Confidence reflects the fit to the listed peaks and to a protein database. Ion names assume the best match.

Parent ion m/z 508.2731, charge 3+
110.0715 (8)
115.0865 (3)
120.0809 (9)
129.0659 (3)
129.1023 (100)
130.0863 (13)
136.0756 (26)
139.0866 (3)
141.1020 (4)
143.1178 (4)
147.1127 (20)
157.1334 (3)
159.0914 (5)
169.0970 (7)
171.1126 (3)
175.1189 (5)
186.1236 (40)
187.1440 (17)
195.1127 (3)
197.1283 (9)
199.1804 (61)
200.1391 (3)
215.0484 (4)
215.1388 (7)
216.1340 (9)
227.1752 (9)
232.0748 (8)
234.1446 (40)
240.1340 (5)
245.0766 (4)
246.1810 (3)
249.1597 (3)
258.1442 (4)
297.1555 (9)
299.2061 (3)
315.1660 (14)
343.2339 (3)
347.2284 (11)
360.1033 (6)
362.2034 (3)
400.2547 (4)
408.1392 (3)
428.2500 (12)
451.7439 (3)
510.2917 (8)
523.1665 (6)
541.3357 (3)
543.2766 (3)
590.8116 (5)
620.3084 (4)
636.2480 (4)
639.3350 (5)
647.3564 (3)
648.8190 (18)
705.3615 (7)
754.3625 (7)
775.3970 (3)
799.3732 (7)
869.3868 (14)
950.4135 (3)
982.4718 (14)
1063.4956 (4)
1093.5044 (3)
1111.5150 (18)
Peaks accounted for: 129.10 y1-18 | 130.09 y1-17 | 136.08 immonium Y | 143.12 internal-IG-28 | 147.11 y1 | 171.11 internal-IG | 186.12 internal-GK | 199.18 a2 | 216.13 y2-18 | 227.18 b2 | 234.14 y2 | 240.13 internal-KE-18 | 245.08 internal-DE | 258.14 internal-KE | 297.16 internal-GKE-18 | 299.21 internal-IGK | 315.17 internal-GKE | 347.23 y3 | 360.10 internal-DDE | 408.14 internal-DEY | 428.25 internal-IGKE | 510.29 y4 | 523.17 internal-DDEY | 541.34 b5 | 620.31 y10^2 | 639.34 y5 | 648.82 y11^2 | 705.36 y12^2 | 754.36 y6 | 869.39 y7 | 982.47 y8 | 1093.50 y9-18 | 1111.52 y9
Top candidate: IIGKEIDDEYISK
Estimated confidence: 0.99
Not ruled out: none in contention
Mods: none
Formula: C68H111N15O24
Monoisotopic mass: 1521.7926 Da
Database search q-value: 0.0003

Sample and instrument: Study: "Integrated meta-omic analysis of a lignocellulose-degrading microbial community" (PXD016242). Conditions of this sample: organism: SEM1b microbial consortium (Ruminiclostridium thermocellum, Coprothermobacter proteolyticus, Methanothermobacter thermautotrophicus and others); material: cells from culture; medium: spruce cellulose medium; time: 23 h. The protein sample was treated with trypsin for digestion. Note that the data were acquired on Q Exactive with HCD fragmentation.